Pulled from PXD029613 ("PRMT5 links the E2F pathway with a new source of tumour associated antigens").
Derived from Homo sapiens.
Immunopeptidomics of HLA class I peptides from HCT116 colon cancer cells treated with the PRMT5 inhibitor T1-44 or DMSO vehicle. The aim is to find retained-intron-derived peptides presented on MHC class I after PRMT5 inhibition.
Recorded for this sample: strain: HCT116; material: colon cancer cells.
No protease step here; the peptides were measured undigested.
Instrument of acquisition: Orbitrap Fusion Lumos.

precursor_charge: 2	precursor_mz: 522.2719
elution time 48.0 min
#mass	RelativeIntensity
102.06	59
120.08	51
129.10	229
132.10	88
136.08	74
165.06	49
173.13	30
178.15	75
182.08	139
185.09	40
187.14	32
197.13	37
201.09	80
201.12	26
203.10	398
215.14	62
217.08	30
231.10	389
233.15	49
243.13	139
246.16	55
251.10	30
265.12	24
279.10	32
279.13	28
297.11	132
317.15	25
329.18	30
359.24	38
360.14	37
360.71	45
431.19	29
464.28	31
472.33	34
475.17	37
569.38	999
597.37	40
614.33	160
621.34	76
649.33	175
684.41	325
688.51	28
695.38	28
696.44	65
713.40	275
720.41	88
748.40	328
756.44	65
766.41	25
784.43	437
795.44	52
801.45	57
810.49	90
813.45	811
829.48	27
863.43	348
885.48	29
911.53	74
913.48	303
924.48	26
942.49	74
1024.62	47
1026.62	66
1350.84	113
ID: TEEDPILRA
Confidence: 99%
Modifications: none
Molecular formula: C44H74N12O17
Matched intensity: 42%
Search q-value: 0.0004
Species: Homo sapiens
Neutral mass: 1042.529 Da
Peak identities: 102.06 = imm. E, 203.10 = a2, 231.10 = b2, 246.16 = y2, 359.24 = y3, 360.14 = b3, 472.33 = y4, 475.17 = b4, 569.38 = y5, 684.41 = y6, 795.44 = y7-H2O, 813.45 = y7, 924.48 = y8-H2O, 942.49 = y8
Probable second peptide in the scan: KLINQVNTI/2 at m/z 521.82, with 132.10 = y1, 233.15 = y2, 597.37 = b5, 696.44 = b6, 801.45 = y7, 810.49 = b7, 911.53 = b8